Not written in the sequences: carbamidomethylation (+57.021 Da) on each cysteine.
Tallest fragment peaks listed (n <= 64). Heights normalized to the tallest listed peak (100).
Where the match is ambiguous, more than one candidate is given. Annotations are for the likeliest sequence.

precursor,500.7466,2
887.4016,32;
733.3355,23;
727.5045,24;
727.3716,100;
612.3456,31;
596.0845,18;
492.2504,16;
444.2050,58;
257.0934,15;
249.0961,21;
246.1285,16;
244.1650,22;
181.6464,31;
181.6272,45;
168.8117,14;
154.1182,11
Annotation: y7 at 727.3716; y8²⁺ at 444.2050; y8 at 887.4016; y6 at 612.3456; a2 at 246.1285
What it could be:
1. LCDGHTVAK - fairly high, 90%
Molecular formula: C41H69N13O14S | Calculated mass: 999.4808 Da | Precursor error: -2.1 ppm | Explained intensity: 50% | Backbone bonds with an ion: 3 of 8 | Neutral mass: 999.479 Da

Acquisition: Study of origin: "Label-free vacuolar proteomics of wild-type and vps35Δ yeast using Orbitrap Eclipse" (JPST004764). Sample source (organism): Saccharomyces cerevisiae. Sample details: strain: BY4741; material: isolated vacuoles; genotype: vps35 deletion; time: stationary phase. For digestion, trypsin was used. Instrument: Orbitrap Eclipse; fragmentation: HCD.